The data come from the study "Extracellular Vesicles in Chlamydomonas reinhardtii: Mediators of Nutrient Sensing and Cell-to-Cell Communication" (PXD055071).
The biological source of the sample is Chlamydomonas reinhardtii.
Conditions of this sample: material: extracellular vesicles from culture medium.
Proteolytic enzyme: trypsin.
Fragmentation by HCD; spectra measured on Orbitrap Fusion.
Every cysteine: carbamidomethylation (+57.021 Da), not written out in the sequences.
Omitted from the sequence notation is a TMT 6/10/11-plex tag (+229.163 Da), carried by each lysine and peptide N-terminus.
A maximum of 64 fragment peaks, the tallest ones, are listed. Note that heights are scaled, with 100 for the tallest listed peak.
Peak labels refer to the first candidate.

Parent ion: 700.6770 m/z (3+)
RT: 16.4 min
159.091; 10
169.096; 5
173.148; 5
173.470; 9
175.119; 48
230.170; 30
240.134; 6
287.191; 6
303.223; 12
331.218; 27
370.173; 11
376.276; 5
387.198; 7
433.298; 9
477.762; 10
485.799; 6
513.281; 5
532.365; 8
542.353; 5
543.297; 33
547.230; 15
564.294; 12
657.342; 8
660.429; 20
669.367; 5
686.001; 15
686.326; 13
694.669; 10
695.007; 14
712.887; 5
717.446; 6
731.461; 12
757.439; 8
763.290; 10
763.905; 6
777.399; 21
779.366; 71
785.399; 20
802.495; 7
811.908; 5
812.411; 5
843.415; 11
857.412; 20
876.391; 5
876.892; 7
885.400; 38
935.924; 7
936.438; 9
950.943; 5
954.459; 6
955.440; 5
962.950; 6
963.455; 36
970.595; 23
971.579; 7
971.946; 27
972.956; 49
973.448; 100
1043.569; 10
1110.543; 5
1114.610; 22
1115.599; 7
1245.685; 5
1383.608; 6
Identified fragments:
159.091: imm. W
175.119: y1
230.170: intact tag
303.223: a1
331.218: b1
370.173: y3-NH3
387.198: y3
543.297: b3
547.230: y4
564.294: b8^2
657.342: b5
669.367: b10^2
694.669: prec-H2O^3
695.007: prec-NH3^3
777.399: b12^2
779.366: y13^2
785.399: b6
857.412: b13^2
876.391: y7
876.892: y15-NH3^2
885.400: y15^2
954.459: b7-NH3
955.440: y8-H2O
963.455: b15^2
973.448: y8
1110.543: b8-NH3
Suggested sequence: TPDGGQWRPLSECPDR
Conf.: secure
Mods: only the fixed ones
Formula: C86[13C]4H139N26[15N]O29S
Calculated mass: 2099.0057 Da
Precursor error: +1.6 ppm
Explained intensity: 60%
Backbone bonds with an ion: 10 of 15
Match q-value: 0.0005
Observed mass: 2099.009 Da
Stretches of unproven order: P2-D3, W7-R8, S11-E12, P14-D15